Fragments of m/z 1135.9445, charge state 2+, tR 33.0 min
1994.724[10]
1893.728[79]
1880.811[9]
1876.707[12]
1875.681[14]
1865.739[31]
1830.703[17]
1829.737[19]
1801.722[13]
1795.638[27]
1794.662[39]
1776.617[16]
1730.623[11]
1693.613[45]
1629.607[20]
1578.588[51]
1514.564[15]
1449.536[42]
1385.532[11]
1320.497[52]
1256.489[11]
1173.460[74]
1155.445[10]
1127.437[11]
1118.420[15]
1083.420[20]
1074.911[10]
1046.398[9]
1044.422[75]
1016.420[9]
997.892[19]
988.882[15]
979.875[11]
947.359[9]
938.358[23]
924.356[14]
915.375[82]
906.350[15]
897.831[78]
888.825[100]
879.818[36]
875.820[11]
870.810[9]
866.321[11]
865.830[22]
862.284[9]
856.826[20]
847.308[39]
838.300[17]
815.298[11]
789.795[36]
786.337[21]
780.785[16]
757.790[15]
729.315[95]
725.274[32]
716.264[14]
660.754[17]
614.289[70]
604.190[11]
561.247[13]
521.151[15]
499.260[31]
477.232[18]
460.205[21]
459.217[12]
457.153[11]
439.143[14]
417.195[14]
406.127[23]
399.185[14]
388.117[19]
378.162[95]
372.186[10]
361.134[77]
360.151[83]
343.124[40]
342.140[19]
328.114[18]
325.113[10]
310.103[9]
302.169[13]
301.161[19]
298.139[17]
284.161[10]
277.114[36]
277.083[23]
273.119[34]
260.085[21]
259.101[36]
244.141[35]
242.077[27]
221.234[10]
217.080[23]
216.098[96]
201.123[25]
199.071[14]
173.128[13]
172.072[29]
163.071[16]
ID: RSGPTDDGEEEM(ox)EEDTVTNGS
Estimated confidence: secure
PTMs: oxidation on M12
Formula: C86H135N25O45S
Mass error: -0.9 ppm
Explained intensity: 80%
Bond coverage: 18 of 20
Protein's organism: Homo sapiens
Precursor neutral mass: 2269.874 Da
Annotation: 163.07 [y2+] | 172.07 [int. NG] | 173.13 [int. TV-CO] | 199.07 [int. TD-H2O] | 201.12 [int. TV] | 216.10 [int. TN] | 217.08 [int. TD] | 244.14 [b2+] | 259.10 [y3-H2O+] | 260.09 [y3-NH3+] | 273.12 [int. TNG] | 277.08 [int. EM(ox)] | 277.11 [y3+] | 284.16 [int. TVT-H2O] | 301.16 [b3+] | 302.17 [int. TVT] | 360.15 [y4-H2O+] | 361.13 [y4-NH3+] | 372.19 [int. VTNG] | 378.16 [y4+] | 388.12 [int. EEM(ox)-H2O] | 406.13 [int. EEM(ox)] | 417.20 [int. DTVT] | 459.22 [y5-H2O+] | 460.21 [y5-NH3+] | 477.23 [y5+] | 499.26 [b5+] | 521.15 [int. M(ox)EED] | 561.25 [y6-NH3+] | 614.29 [b6+] | 660.75 [b12++] | 716.26 [b13-H2O++] | 725.27 [b13++] | 729.32 [b7+] | 780.79 [b14-H2O++] | 786.34 [b8+] | 789.80 [b14++] | 838.30 [b15-H2O++] | 847.31 [b15++] | 888.83 [b16-H2O++] | 897.83 [b16++] | 915.38 [b9+] | 938.36 [b17-H2O++] | 947.36 [b17++] | 988.88 [b18-H2O++] | 997.89 [b18++] | 1016.42 [a10+] | 1044.42 [b10+] | 1046.40 [b19-NH3++] | 1074.91 [b20-NH3++] | 1083.42 [b20++] | 1127.44 [precursor-NH3++] | 1155.45 [b11-H2O+] | 1173.46 [b11+] | 1320.50 [b12+] | 1449.54 [b13+] | 1578.59 [b14+] | 1629.61 [b15-CH4SO+] | 1693.61 [b15+] | 1794.66 [b16+] | 1829.74 [b17-CH4SO+] | 1865.74 [a17+] | 1876.71 [b17-NH3+] | 1893.73 [b17+]

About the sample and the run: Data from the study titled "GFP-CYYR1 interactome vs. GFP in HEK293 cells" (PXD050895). The sample was prepared from Homo sapiens. Sample conditions: strain: HEK293; material: cell lysate; extract: GFP-Trap affinity pull-down. The sample was digested using trypsin. The fragmentation method was HCD, and the measurements were made on Q Exactive HF-X.